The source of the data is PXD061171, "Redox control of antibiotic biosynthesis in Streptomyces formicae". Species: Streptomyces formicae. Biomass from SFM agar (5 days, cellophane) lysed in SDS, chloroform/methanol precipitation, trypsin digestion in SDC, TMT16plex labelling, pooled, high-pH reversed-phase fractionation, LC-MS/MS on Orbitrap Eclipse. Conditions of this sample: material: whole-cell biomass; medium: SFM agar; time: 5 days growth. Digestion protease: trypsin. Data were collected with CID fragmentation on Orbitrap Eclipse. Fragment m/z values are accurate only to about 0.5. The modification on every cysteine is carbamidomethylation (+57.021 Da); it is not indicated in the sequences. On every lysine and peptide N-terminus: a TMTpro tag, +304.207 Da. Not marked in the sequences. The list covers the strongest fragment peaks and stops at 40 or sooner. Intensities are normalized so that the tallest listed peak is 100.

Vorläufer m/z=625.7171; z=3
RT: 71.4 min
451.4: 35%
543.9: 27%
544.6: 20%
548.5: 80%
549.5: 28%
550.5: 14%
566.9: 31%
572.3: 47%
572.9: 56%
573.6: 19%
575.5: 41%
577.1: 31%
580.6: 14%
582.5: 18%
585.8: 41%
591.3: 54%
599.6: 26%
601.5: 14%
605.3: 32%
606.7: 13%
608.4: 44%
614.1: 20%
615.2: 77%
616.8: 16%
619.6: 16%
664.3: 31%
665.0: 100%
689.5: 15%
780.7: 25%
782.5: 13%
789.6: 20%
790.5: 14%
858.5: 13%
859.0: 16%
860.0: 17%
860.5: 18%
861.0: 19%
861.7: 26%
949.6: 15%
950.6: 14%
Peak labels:
y2: 548.5
b8^2: 572.3
y1: 451.4
b10^2: 664.3
y2 M+1: 549.5
b7^2: 543.9
y5: 789.6
y3: 619.6
b6: 949.6
b4: 689.5
y3-18: 601.5
Match: LGLTPYHGIAPK
How sure: 0.99
Could also be: none
Chemical formula: C76[13C]14H145N17[15N]4O21
Calculated mass: 1874.1275 Da
Matched intensity: 28%
Protein match: Peptidase M14 domain-containing protein (KY5_2482, A0A291Q6T9)
Neutral mass: 1874.129 Da
Residues the ladder does not order: L1-T4, P5-Y6